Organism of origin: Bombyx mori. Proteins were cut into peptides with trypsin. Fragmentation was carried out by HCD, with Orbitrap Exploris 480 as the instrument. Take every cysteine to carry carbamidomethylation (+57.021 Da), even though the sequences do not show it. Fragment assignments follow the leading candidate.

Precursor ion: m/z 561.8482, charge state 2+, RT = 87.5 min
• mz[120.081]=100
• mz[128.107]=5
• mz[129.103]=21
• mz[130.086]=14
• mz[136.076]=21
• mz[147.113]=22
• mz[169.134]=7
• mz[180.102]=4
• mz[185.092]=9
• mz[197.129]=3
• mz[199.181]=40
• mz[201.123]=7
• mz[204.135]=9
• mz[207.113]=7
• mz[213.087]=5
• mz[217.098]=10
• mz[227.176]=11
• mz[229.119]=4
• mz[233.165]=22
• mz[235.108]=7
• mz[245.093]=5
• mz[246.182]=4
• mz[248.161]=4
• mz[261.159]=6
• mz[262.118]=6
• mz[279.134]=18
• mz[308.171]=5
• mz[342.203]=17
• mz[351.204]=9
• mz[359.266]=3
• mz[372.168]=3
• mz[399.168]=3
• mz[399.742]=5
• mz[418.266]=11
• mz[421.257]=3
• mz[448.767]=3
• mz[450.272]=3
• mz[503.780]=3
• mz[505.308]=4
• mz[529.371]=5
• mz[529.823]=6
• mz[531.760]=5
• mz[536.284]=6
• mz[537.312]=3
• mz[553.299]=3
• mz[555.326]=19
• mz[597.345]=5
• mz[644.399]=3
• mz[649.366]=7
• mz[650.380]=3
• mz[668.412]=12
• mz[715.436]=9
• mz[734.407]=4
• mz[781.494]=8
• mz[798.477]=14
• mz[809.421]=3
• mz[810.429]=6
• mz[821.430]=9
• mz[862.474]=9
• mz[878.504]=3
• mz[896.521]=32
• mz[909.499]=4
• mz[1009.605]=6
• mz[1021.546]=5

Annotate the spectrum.
129.103: y1-H2O, 130.086: y1-NH3, 147.113: y1, 199.181: a2, 227.176: b2, 248.161: y2, 308.171: int IHG, 342.203: b3, 418.266: y4, 421.257: int IIHG, 448.767: y8^2+, 505.308: y9^2+, 537.312: y5-H2O, 555.326: y5, 668.412: y6, 781.494: y7, 878.504: y8-H2O, 896.521: y8, 1009.605: y9

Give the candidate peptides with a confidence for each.
LLDIIHGLTK
Confidence in the match: almost certain
Likely also present: FNQATTSISHFVFGK [z=3] - 204.135: y2, 262.118: b2, 351.204: y3, 450.272: y4, 597.345: y5, 821.430: y7, 1021.546: y9